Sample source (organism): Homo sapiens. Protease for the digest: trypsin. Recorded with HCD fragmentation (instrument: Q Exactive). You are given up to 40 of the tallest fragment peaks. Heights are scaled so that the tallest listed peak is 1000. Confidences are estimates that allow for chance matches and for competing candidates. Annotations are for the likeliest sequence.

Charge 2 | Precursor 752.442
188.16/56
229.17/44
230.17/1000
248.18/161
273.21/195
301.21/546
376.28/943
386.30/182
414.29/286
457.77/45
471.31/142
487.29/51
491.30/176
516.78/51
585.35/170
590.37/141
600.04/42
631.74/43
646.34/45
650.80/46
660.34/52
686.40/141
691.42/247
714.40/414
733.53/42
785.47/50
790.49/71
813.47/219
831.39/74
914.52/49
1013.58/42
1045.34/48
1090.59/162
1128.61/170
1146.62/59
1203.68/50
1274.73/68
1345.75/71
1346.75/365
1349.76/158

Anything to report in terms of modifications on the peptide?
Yes, modified as follows: a TMT 6/10/11-plex tag on the N-terminus and a TMT 6/10/11-plex tag on K10.

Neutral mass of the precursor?
Computed: 1502.869 Da. Method: (m/z − 1.00728) × 2.

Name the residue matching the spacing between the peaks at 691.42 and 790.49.
The peaks are 99.07 apart, matching valine (V) with residue mass 99.07.

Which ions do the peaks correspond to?
y1 +K[TMT6plex] = 376.28 | y2 +D = 491.30 | y3 +V = 590.37 | y4 +T = 691.42 | y5 +V = 790.49 | y8 +GNE = 1090.59 | y9 +I = 1203.68 | b1 +[TMT6plex]-A = 301.21 | b2 +I = 414.29 | b3 +G = 471.31 | b4 +N = 585.35 | b5 +E = 714.40 | b6 +V = 813.47 | b7 +T = 914.52 | b8 +V = 1013.58 | b9 +D = 1128.61 | a1 = 273.21 | a2 = 386.30 | a5 = 686.40 | a6 = 785.47 | cleaved tag = 230.17

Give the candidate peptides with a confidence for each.
[TMT6plex]-AIGNEVTVDK[TMT6plex], 99%

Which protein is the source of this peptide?
Cell division cycle protein 16 homolog (CDC16, Q13042), residues 434 to 443.